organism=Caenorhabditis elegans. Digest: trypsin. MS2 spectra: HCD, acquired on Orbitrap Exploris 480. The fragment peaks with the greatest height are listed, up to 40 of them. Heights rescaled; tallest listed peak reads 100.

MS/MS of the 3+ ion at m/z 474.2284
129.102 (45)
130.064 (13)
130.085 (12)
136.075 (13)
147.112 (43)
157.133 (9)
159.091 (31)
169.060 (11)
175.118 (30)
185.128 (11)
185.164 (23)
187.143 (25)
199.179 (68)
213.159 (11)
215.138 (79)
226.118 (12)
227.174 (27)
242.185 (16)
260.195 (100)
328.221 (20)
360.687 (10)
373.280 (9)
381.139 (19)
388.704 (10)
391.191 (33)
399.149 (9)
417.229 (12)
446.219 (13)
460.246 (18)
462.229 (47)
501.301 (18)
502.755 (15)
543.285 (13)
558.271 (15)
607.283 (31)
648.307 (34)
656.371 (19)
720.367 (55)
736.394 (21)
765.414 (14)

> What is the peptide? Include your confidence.
#1 EGTELDKWASER - confident

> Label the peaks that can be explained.
immonium W (159.091); b2-H2O (169.060); y1 (175.118); y6^2 (388.704); y3 (391.191); b4-H2O (399.149); y7^2 (446.219); y4 (462.229); y8^2 (502.755); y9-H2O^2 (558.271); y5 (648.307)

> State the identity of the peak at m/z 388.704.
At m/z 388.704: y6^2, corresponding to the last 6 residues (KWASER), charge 2+.

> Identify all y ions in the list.
y1, y3, y4, y5, y6, y7 and y8.